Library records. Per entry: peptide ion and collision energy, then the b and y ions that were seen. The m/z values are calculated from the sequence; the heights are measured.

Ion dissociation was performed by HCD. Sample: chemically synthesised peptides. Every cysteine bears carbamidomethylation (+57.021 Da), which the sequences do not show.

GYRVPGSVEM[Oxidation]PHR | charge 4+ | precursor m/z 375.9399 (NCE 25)
(175.119 : 210) "y1"
(189.100 : 157) "b3 2+"
(205.119 : 65) "y3 2+"
(221.092 : 54) "b2"
(238.634 : 59) "b4 2+"
(262.131 : 12) "y6 3+"
(278.637 : 98) "y4 2+"
(287.161 : 173) "b5 2+"
(312.178 : 49) "y2"
(315.672 : 84) "b6 2+"
(342.499 : 440) "y9 3+"
(343.158 : 257) "y5 2+"
(359.188 : 45) "b7 2+"
(377.193 : 999) "b3"
(392.692 : 197) "y6 2+"
(409.231 : 853) "y3"
(427.556 : 215) "y11 3+"
(436.208 : 175) "y7 2+"
(464.719 : 375) "y8 2+"
(476.262 : 599) "b4"
(481.910 : 55) "y12 3+"
(513.245 : 428) "y9 2+"
(556.266 : 304) "y4"
(630.336 : 134) "b6"
(685.309 : 450) "y5"
(717.368 : 47) "b7"
(784.377 : 60) "y6"
(871.409 : 23) "y7"
(928.431 : 94) "y8"

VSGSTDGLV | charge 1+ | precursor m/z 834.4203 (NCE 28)
(118.086 : 10) "y1"
(187.108 : 97) "b2"
(231.170 : 40) "y2"
(244.129 : 78) "b3"
(288.192 : 51) "y3"
(331.161 : 126) "b4"
(403.219 : 32) "y4"
(432.209 : 90) "b5"
(504.266 : 164) "y5"
(547.236 : 491) "b6"
(591.298 : 51) "y6"
(604.257 : 440) "b7"
(648.320 : 139) "y7"
(717.341 : 999) "b8"
(735.352 : 151) "y8"

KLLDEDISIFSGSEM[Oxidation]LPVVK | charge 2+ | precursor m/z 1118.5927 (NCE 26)
(147.113 : 84) "y1"
(246.181 : 210) "y2"
(355.270 : 115) "b3"
(442.302 : 999) "y4"
(470.297 : 319) "b4"
(599.340 : 118) "b5"
(714.367 : 523) "b6"
(827.451 : 719) "b7"
(841.403 : 150) "b15 2+"
(914.483 : 377) "b8"
(946.471 : 109) "b17 2+"
(975.518 : 287) "y9"
(996.006 : 118) "b18 2+"
(1027.567 : 568) "b9"
(1045.540 : 146) "b19 2+"
(1054.545 : 100) "y19 2+"
(1062.550 : 639) "y10"
(1174.635 : 358) "b10"
(1209.618 : 887) "y11"
(1261.667 : 191) "b11"
(1322.702 : 157) "y12"
(1409.734 : 728) "y13"
(1522.819 : 218) "y14"
(1637.845 : 214) "y15"
(1681.799 : 101) "b15"
(1766.888 : 251) "y16"
(1794.883 : 338) "b16"
(1881.915 : 102) "y17"

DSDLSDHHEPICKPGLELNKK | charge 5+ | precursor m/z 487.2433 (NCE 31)
(147.113 : 554) "y1"
(203.066 : 558) "b2"
(251.671 : 95) "y4 2+"
(318.093 : 151) "b3"
(389.251 : 158) "y3"
(449.771 : 692) "y8 2+"
(466.271 : 487) "y12 3+"
(502.335 : 132) "y4"
(593.834 : 372) "y10 2+"
(600.658 : 196) "y15 3+"
(631.377 : 127) "y5"
(639.000 : 307) "y16 3+"
(668.011 : 999) "y17 3+"
(698.903 : 572) "y12 2+"
(705.705 : 182) "y18 3+"
(763.424 : 159) "y13 2+"
(898.536 : 675) "y8"

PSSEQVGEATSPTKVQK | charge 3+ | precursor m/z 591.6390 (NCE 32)
(147.113 : 232) "y1"
(185.092 : 285) "b2"
(272.124 : 48) "b3"
(275.171 : 124) "y2"
(350.721 : 497) "y6 2+"
(374.240 : 133) "y3"
(394.237 : 289) "y7 2+"
(401.167 : 172) "b4"
(444.761 : 113) "y8 2+"
(480.280 : 142) "y9 2+"
(502.335 : 72) "y4"
(529.225 : 494) "b5"
(544.801 : 36) "y10 2+"
(573.312 : 191) "y11 2+"
(603.382 : 115) "y5"
(622.846 : 120) "y12 2+"
(628.294 : 464) "b6"
(685.315 : 166) "b7"
(686.875 : 93) "y13 2+"
(700.435 : 999) "y6"
(749.873 : 37) "b15 2+"
(751.396 : 60) "y14 2+"
(787.467 : 493) "y7"
(794.912 : 300) "y15 2+"
(813.902 : 47) "b16 2+"
(814.358 : 393) "b8"
(838.429 : 488) "y16 2+"
(885.395 : 168) "b9"
(888.515 : 347) "y8"
(959.552 : 189) "y9"
(986.443 : 31) "b10"
(1073.475 : 27) "b11"
(1088.595 : 67) "y10"
(1145.616 : 184) "y11"
(1244.684 : 44) "y12"

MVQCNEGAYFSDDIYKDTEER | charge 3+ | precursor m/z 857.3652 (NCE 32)
(175.119 : 439) "y1"
(231.116 : 538) "b2"
(304.162 : 622) "y2"
(359.175 : 455) "b3"
(389.190 : 107) "y6 2+"
(433.204 : 103) "y3"
(527.264 : 134) "y8 2+"
(534.252 : 657) "y4"
(584.778 : 180) "y9 2+"
(649.279 : 810) "y5"
(685.807 : 308) "y11 2+"
(759.341 : 689) "y12 2+"
(777.374 : 672) "y6"
(840.873 : 672) "y13 2+"
(876.392 : 338) "y14 2+"
(904.902 : 967) "y15 2+"
(940.437 : 999) "y7"
(969.424 : 321) "y16 2+"
(1026.445 : 367) "y17 2+"
(1053.521 : 534) "y8"
(1106.460 : 496) "y18 2+"
(1168.548 : 459) "y9"
(1283.575 : 294) "y10"
(1370.607 : 839) "y11"
(1517.675 : 492) "y12"
(1680.739 : 294) "y13"

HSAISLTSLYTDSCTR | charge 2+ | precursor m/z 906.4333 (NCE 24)
(225.098 : 829) "b2"
(296.135 : 359) "b3"
(409.219 : 999) "b4"
(496.251 : 132) "b5"
(523.229 : 506) "y4"
(609.336 : 550) "b6"
(638.256 : 133) "y5"
(710.383 : 378) "b7"
(739.304 : 395) "y6"
(797.415 : 157) "b8"
(902.367 : 586) "y7"
(910.499 : 164) "b9"
(1015.451 : 353) "y8"
(1073.563 : 132) "b10"
(1102.483 : 600) "y9"
(1203.531 : 743) "y10"
(1289.637 : 181) "b12"
(1403.647 : 767) "y12"
(1516.731 : 112) "y13"
(1587.768 : 188) "y14"

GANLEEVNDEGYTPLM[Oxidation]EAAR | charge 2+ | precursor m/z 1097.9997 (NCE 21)
(175.119 : 75) "y1"
(243.109 : 72) "b3"
(246.156 : 68) "y2"
(317.193 : 86) "y3"
(356.193 : 79) "b4"
(446.236 : 103) "y4"
(485.235 : 115) "b5"
(593.271 : 66) "y5"
(614.278 : 136) "b6"
(713.346 : 293) "b7"
(803.408 : 999) "y7"
(827.389 : 61) "b8"
(904.456 : 545) "y8"
(920.407 : 33) "y16 2+"
(942.416 : 94) "b9"
(976.949 : 38) "y17 2+"
(1033.970 : 34) "y18 2+"
(1067.519 : 127) "y9"
(1071.459 : 166) "b10"
(1124.541 : 410) "y10"
(1128.480 : 67) "b11"
(1253.583 : 160) "y11"
(1291.544 : 193) "b12"
(1368.610 : 199) "y12"
(1392.591 : 307) "b13"
(1482.653 : 434) "y13"
(1581.721 : 182) "y14"
(1602.728 : 26) "b15"
(1710.764 : 146) "y15"
(1839.807 : 57) "y16"
(1878.806 : 22) "b17"
(1949.843 : 21) "b18"

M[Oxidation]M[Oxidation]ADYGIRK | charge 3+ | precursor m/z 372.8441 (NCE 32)
(147.113 : 109) "y1"
(208.653 : 41) "y3 2+"
(237.163 : 163) "y4 2+"
(295.078 : 134) "b2"
(303.214 : 272) "y2"
(318.695 : 626) "y5 2+"
(366.115 : 36) "b3"
(376.208 : 208) "y6 2+"
(411.727 : 130) "y7 2+"
(416.298 : 235) "y3"
(473.319 : 999) "y4"
(481.142 : 116) "b4"
(636.383 : 301) "y5"
(751.410 : 107) "y6"
(822.447 : 17) "y7"

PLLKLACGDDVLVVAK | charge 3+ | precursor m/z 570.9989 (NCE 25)
(147.113 : 275) "y1"
(211.144 : 396) "b2"
(218.150 : 201) "y2"
(317.218 : 147) "y3"
(318.726 : 54) "b6 2+"
(324.228 : 72) "b3"
(398.741 : 172) "b7 2+"
(416.287 : 164) "y4"
(427.252 : 54) "b8 2+"
(458.261 : 177) "y9 2+"
(484.765 : 195) "b9 2+"
(529.371 : 281) "y5"
(538.276 : 85) "y10 2+"
(542.279 : 304) "b10 2+"
(591.813 : 173) "b11 2+"
(628.439 : 85) "y6"
(648.355 : 315) "b12 2+"
(694.384 : 272) "y13 2+"
(697.889 : 99) "b13 2+"
(750.926 : 999) "y14 2+"
(807.468 : 571) "y15 2+"
(915.515 : 192) "y9"

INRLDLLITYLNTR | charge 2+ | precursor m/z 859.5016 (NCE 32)
(175.119 : 359) "y1"
(228.134 : 128) "b2"
(276.167 : 65) "y2"
(384.235 : 320) "b3"
(390.210 : 86) "y3"
(497.319 : 84) "b4"
(503.294 : 69) "y4"
(526.827 : 51) "b9 2+"
(612.346 : 999) "b5"
(666.357 : 88) "y5"
(725.430 : 117) "b6"
(745.938 : 85) "y12 2+"
(767.405 : 288) "y6"
(772.446 : 27) "b13 2+"
(802.960 : 56) "y13 2+"
(838.515 : 417) "b7"
(880.489 : 355) "y7"
(951.599 : 180) "b8"
(993.573 : 249) "y8"
(1052.646 : 114) "b9"
(1106.657 : 743) "y9"
(1215.710 : 117) "b10"
(1221.684 : 239) "y10"
(1328.794 : 78) "b11"
(1334.768 : 240) "y11"
(1442.837 : 28) "b12"
(1543.884 : 65) "b13"

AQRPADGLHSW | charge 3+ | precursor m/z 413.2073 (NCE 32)
(178.606 : 253) "b3 2+"
(200.103 : 284) "b2"
(205.097 : 872) "y1"
(262.651 : 67) "b5 2+"
(292.129 : 999) "y2"
(300.150 : 44) "y5 2+"
(320.164 : 69) "b6 2+"
(356.204 : 701) "b3"
(429.188 : 520) "y3"
(441.709 : 96) "y8 2+"
(453.257 : 204) "b4"
(517.262 : 82) "b10 2+"
(519.759 : 567) "y9 2+"
(524.294 : 204) "b5"
(583.789 : 481) "y10 2+"
(599.294 : 681) "y5"
(639.321 : 141) "b6"
(714.321 : 383) "y6"
(785.358 : 177) "y7"
(809.426 : 352) "b8"
(882.410 : 187) "y8"